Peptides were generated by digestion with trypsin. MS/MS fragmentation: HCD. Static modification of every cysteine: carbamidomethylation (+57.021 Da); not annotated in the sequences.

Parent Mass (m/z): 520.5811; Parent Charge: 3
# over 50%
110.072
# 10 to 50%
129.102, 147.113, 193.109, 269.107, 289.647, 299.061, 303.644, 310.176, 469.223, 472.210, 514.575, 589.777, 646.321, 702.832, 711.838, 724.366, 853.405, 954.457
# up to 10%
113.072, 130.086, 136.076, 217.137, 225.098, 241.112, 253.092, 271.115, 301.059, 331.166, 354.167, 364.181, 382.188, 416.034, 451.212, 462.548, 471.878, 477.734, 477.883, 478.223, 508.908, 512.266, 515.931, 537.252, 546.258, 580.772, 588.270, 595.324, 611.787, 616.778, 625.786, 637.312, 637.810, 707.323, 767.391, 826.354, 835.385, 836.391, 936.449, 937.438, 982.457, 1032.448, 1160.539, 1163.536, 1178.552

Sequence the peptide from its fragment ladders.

Neutral precursor mass: 1558.721 Da, from m/z 520.5811 at charge 3+.

From the C-terminus, the y series, with water plus one proton (19.018) as its origin:
y1 147.113: +128.095 = K
y2 310.176: +163.063 = Y
y4 595.324: +285.148 = tentatively E + R, or V + W, order unknown
y5 724.366: +129.042 = E
y6 853.405: +129.039 = E
y7 954.457: +101.052 = T
y9 1178.552: +224.095 = tentatively H + S, order unknown
Interval from the last y ion to the full peptide (MH+): 381.18 = a gap, left open

For the b series, read from the N-terminus and start from a proton (1.007):
b2 269.107: +268.100 = tentatively H + M, order unknown
b3 382.188: +113.081 = L/I
b4 469.223: +87.035 = S
b6 707.323: +238.100 = tentatively H + T, order unknown

Between the cleavages of b 469.223 and y 954.457, by the precursor mass: 137.06 = H

Together the steps give <268.100>LSHTEE<285.148>YK, with each open stretch written as its mass. L stands for leucine or isoleucine, which have the same mass.

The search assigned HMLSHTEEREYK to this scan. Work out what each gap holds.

HM weighs 268.099, for the gap of 268.100.
RE weighs 285.144, for the gap of 285.148.
The peptide's calculated mass is 1558.720 Da.

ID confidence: high, 99%
Peak labels:
imm. H: 110.072
y(1)-H2O: 129.102
y(1)-NH3: 130.086
imm. Y: 136.076
y(1): 147.113
int. SH: 225.098
a(2): 241.112
b(2): 269.107
y(4)-NH3^2: 289.647
b(5)^2: 303.644
y(2): 310.176
b(6)^2: 354.167
b(3)-H2O: 364.181
b(3): 382.188
b(4)-H2O: 451.212
b(4): 469.223
y(7)^2: 477.734
p-H2O^3: 514.575
y(8)-H2O^2: 537.252
y(8)^2: 546.258
y(9)-H2O^2: 580.772
b(5)-H2O: 588.270
y(9)^2: 589.777
y(4): 595.324
b(10)-H2O^2: 616.778
b(10)^2: 625.786
y(10)-H2O^2: 637.312
y(10)-NH3^2: 637.810
y(10)^2: 646.321
y(11)-H2O^2: 702.832
b(6): 707.323
y(11)^2: 711.838
y(5): 724.366
y(6)-H2O: 835.385
y(6)-NH3: 836.391
y(6): 853.405
y(7)-H2O: 936.449
y(7)-NH3: 937.438
y(7): 954.457
y(9)-H2O: 1160.539
y(9): 1178.552